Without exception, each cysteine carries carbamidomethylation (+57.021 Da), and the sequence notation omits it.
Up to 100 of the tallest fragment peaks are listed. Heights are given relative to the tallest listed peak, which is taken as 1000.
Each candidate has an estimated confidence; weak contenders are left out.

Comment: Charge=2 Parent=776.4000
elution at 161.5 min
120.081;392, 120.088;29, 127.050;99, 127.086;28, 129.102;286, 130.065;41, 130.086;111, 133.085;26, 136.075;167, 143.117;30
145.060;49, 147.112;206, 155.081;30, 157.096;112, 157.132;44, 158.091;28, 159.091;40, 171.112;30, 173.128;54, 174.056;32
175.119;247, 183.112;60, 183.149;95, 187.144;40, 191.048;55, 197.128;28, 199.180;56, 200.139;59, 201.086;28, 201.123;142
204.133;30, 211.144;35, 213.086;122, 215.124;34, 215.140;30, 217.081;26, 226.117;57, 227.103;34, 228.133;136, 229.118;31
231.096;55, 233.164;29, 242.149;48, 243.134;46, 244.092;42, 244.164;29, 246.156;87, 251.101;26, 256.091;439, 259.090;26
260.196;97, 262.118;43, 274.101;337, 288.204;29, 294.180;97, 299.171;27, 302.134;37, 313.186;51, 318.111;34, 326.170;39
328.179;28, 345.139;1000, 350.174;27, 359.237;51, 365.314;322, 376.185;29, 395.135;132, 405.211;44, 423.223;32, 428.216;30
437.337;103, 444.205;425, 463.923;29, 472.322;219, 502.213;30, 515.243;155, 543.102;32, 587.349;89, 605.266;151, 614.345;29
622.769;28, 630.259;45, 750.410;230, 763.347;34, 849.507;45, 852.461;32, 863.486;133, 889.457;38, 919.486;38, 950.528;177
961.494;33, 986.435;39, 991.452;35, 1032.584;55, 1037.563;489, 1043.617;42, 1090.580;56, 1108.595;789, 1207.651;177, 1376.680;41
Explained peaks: 136.075 imm(Y) | 143.117 int(AV-CO) | 145.060 b_1 | 158.091 y_1-NH3 | 171.112 int(AV) | 173.128 int(SL-CO) | 175.119 y_1 | 183.112 int(SL-H2O) | 201.086 int(EA) | 201.123 int(SL) | 229.118 int(DI) | 242.149 int(AVA) | 246.156 y_2 | 256.091 b_2-H2O | 274.101 b_2 | 345.139 b_3 | 359.237 y_3 | 444.205 b_4 | 472.322 y_4 | 515.243 b_5 | 587.349 y_5 | 750.410 y_6 | 863.486 y_7 | 950.528 y_8 | 1037.563 y_9 | 1090.580 y_10-H2O | 1108.595 y_10 | 1207.651 y_11
Candidate sequences:
  (+43.01)-TEAVASSLYDILAR	confident, 99%
Chemical formula: C67H110N18O24
Explained intensity: 56%
Cleavages seen: 13 of 13
Taxon: Homo sapiens
Residues whose order the peaks leave open: none

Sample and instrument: Species of origin: Homo sapiens. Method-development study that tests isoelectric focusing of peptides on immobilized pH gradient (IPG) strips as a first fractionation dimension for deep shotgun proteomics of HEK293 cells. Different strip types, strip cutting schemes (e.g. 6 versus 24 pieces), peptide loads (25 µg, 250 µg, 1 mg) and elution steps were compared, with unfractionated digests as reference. Recorded for this sample: run type: fraction series; strain: HEK293; material: cells; dose: 1 mg peptide; fraction: 01. Digested with trypsin. Fragmentation type: HCD.